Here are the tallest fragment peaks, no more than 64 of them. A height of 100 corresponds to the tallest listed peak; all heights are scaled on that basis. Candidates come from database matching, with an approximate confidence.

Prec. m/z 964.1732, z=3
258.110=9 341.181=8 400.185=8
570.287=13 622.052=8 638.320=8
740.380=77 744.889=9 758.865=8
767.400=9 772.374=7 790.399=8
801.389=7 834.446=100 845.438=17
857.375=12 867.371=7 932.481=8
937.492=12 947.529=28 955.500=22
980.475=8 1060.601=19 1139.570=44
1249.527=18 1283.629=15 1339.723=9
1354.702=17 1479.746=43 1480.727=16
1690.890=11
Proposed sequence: YQDLLISSPALPLPVGSPSSQPEPLER
ID confidence: 90%
Close rivals: none found
PTMs: none
Error: -5.1 ppm
Intensity explained: 44%
Bond coverage: 7 of 26
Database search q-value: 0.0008
Precursor neutral mass: 2889.498 Da
Fragment ions:
740.380 → y6
955.500 → y8
1139.570 → y10
570.287 → y10²⁺
1283.629 → y12
1479.746 → y14
845.438 → y16²⁺
937.492 → y18²⁺
341.181 → int. PVGS
400.185 → int. PSSQ

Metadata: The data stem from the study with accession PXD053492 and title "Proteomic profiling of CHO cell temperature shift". The sample under study is from Cricetulus griseus. Recorded for this sample: strain: CHO-K1 (monoclonal antibody producing); material: cells; medium: SFM-II; treatment: temperature shift to 31 °C. The peptides come from proteins digested with trypsin. Spectra were recorded on Orbitrap Eclipse using HCD fragmentation.